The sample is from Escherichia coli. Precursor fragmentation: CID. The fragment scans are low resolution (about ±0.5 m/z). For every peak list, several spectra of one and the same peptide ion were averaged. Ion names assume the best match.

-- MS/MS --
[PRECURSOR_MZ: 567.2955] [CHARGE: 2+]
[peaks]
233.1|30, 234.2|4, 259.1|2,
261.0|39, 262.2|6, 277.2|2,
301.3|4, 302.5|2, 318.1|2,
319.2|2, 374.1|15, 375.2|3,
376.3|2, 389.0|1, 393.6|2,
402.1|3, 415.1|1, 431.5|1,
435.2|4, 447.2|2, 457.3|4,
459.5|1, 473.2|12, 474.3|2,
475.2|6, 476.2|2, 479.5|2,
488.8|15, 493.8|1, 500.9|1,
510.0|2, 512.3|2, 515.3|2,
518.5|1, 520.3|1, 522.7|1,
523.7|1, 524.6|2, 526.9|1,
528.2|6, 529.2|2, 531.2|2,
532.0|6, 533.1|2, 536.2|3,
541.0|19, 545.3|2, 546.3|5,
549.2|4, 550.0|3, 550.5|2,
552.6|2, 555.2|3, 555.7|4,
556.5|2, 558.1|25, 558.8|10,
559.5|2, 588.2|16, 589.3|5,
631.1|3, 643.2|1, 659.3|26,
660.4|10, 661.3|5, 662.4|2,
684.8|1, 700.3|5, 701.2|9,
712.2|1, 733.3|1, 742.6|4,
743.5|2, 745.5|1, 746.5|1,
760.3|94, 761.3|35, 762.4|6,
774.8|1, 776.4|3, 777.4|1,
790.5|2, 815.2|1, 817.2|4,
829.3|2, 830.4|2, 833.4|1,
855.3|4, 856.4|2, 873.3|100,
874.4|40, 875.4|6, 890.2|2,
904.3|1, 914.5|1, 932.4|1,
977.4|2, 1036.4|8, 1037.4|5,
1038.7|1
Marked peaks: 233.1 = a2, 261.0 = b2, 374.1 = b3, 375.2 = b3 13C, 402.1 = y4, 457.3 = b4-H2O, 473.2 = y5, 474.3 = y5 13C, 475.2 = b4, 476.2 = b4 13C, 528.2 = b5-H2O, 529.2 = b5-H2O 13C, 546.3 = b5, 558.1 = precursor-H2O^2, 588.2 = y6, 589.3 = y6 13C, 659.3 = y7, 660.4 = y7 13C, 760.3 = y8, 761.3 = y8 13C, 855.3 = y9-H2O, 873.3 = y9, 874.4 = y9 13C, 1036.4 = y10, 1037.4 = y10 13C
Sequence: PYITADATGPK (high)
Modifications: none
Bond coverage: 7 of 10
Protein match: Chaperone protein DnaK (dnaK, P0A6Y8)
Location: 284-294
Organism: Escherichia coli
Order taken from the database: T8-K11